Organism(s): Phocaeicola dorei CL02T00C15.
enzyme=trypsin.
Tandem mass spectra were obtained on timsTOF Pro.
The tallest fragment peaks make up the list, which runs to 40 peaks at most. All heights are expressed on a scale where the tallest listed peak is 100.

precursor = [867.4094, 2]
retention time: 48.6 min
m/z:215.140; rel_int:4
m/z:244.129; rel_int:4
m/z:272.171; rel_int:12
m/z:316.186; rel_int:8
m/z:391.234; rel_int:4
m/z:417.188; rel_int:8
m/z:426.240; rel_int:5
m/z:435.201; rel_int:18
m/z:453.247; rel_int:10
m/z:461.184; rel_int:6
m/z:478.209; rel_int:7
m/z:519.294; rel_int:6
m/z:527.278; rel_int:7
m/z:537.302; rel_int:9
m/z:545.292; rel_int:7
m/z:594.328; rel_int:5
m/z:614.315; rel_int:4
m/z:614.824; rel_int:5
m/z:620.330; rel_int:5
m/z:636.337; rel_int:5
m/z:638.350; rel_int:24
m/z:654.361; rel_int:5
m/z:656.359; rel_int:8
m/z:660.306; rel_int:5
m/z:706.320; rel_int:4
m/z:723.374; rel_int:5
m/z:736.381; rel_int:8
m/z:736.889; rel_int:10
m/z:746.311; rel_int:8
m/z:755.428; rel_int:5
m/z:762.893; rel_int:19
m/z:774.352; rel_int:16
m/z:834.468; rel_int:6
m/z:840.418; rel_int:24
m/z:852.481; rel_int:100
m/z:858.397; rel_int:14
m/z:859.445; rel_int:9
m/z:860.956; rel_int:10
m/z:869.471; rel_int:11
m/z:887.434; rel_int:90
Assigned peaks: 272.171 y2 +PR, 614.315 y5 +NLD, 840.418 y7 +PE, 478.209 b3 +QYW, 706.320 b5 +LD, 461.184 b3-NH3, 746.311 b6-NH3, 858.397 prec-H2O^2
Match: QYWLDGMPENLDPR
P(correct): 90%
Elemental formula: C77H112N20O24S
Monoisotopic mass: 1732.7879 Da
Precursor mass error: +9.4 ppm
Bonds covered: 5 of 13
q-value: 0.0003
Neutral mass: 1732.804 Da
Residues the ladder does not order: Q1-W3, L4-D5, G6-M7, P8-E9, N10-D12, P13-R14